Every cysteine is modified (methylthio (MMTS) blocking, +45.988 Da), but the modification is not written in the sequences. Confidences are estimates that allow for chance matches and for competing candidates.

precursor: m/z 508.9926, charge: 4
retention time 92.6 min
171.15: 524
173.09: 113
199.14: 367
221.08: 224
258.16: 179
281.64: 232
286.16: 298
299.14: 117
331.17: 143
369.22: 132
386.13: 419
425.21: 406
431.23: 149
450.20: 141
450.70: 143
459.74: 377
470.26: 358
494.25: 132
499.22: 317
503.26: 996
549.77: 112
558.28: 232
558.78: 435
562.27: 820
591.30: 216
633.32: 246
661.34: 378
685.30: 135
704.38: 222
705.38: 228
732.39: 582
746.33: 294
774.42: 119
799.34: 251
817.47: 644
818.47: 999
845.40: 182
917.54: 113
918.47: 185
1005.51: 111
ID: CVHIWNTQSGSLVHSYR
Estimated confidence: confident, 99%
Mods: only the fixed ones; Cleavages seen: 12 of 16; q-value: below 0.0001; Protein: F-box-like/WD repeat-containing protein TBL1X (Tbl1x, Q9QXE7); Measured neutral mass: 2031.941 Da; Residues whose order the peaks leave open: C1-H3, S15-R17
Fragment matches: y9 2+ 503.26; y4 562.27; y10-NH3 2+ 558.78; b3 386.13; y3 425.21; y5 661.34; y8 2+ 459.74; b4 499.22; b6 799.34; y4 2+ 281.64; y10-H2O 2+ 558.28; a2 221.08; y7 2+ 431.23; b7 2+ 450.70; y5 2+ 331.17; b5 685.30; y9-H2O 2+ 494.25; y6 774.42; y9 1005.51

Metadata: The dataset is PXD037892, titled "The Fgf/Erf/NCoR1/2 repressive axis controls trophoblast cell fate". organism=Mus musculus. Sample details: strain: TSGFP trophoblast stem cell line; material: trophoblast stem cells; genotype: Tbl1x-3xFlag overexpression; treatment: PD0325901; dose: 3 µM; extract: anti-FLAG co-immunoprecipitation of nuclear extract, on-bead digest; method: Orbitrap Fusion Lumos. Proteolytic enzyme: trypsin. Fragmentation type: HCD.